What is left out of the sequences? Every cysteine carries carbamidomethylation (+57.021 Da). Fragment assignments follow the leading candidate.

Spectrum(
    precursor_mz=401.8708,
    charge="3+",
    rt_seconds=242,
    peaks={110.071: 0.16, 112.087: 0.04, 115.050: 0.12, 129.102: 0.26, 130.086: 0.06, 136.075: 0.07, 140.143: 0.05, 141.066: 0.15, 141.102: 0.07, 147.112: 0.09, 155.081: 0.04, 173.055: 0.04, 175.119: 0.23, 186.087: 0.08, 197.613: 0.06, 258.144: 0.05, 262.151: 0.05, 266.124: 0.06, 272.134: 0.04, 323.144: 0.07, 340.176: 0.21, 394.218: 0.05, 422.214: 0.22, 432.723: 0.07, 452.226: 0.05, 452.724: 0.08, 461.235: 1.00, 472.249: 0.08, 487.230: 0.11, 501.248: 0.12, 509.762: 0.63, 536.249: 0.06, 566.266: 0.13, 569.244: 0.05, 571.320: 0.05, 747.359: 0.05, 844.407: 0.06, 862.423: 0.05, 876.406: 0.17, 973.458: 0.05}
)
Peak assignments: 175.12 -> y1 +R, 452.23 -> y3 +YN, 566.27 -> y5 +GG, 432.72 -> y7(2+) +NR[+28.0313], 461.24 -> y8(2+) +G, 509.76 -> y9(2+) +P, 340.18 -> y9(3+), 115.05 -> b2 +GG, 186.09 -> b3 +A, 272.13 -> y2-17, 452.72 -> y8-17(2+), 501.25 -> y9-17(2+), 155.08 -> int. PG, 112.09 -> immonium R-17, 136.08 -> immonium Y
Best hit: GGAPGNR[+28.0313]GGYNR 85%
Chemical formula: C49H78N20O16
Species: Mus musculus
Measured neutral mass: 1202.591 Da
Order taken from the database: N6-R7, Y10-N11

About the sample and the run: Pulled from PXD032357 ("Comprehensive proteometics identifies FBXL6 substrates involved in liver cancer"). Organism: Mus musculus. Recorded for this sample: material: liver tissue; health: tumour-adjacent tissue. Proteolysis was carried out with trypsin. Fragment spectra were generated by HCD and measured on Orbitrap Fusion.